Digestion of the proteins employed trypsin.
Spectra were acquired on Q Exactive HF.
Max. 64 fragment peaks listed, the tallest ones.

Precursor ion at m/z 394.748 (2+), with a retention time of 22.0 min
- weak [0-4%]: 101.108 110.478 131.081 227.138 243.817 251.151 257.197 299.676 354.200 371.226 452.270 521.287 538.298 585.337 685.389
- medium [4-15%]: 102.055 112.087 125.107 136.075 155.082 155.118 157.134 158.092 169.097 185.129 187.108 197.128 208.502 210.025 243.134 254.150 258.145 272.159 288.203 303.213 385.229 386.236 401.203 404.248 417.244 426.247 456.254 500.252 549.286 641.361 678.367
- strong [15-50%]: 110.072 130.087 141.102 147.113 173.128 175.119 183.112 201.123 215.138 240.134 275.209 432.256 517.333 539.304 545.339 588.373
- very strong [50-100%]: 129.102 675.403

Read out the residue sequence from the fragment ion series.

Precursor record: m/z 394.748 | charge 2+ | neutral mass 787.481 Da.

y series read C-terminus first; origin at water plus a proton (19.018):
y1 147.113: +128.095 = K
y2 275.209: +128.096 = K
y3 404.248: +129.039 = E
y4 517.333: +113.085 = L/I
y5 588.373: +71.040 = A
y6 675.403: +87.030 = S
End of the y ladder to MH+: 113.09 = L/I

b series read N-terminus first; origin at a proton (1.007):
b2 201.123: +200.116 = a gap that may be L/I + S, or T + V (this step gives no order)
b3 272.159: +71.036 = A

With a calculated mass of 787.480 Da, LSALEKK is the matched peptide. The mass differences alone cannot distinguish L from I.

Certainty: 99%
Annotated peaks:
147.113: y(1)
275.209: y(2)
404.248: y(3)
517.333: y(4)
588.373: y(5)
675.403: y(6)
201.123: b(2)
272.159: b(3)
129.102: y(1)-18
130.087: y(1)-17
257.197: y(2)-18
183.112: b(2)-18
254.150: b(3)-18
173.128: a(2)
386.236: precursor-17(2+)
157.134: internal AL-28
185.129: internal AL
215.138: internal LE-28
240.134: internal EK-18
243.134: internal LE
258.145: internal EK
371.226: internal LEK
401.203: internal SALE
101.108: K immonium
102.055: E immonium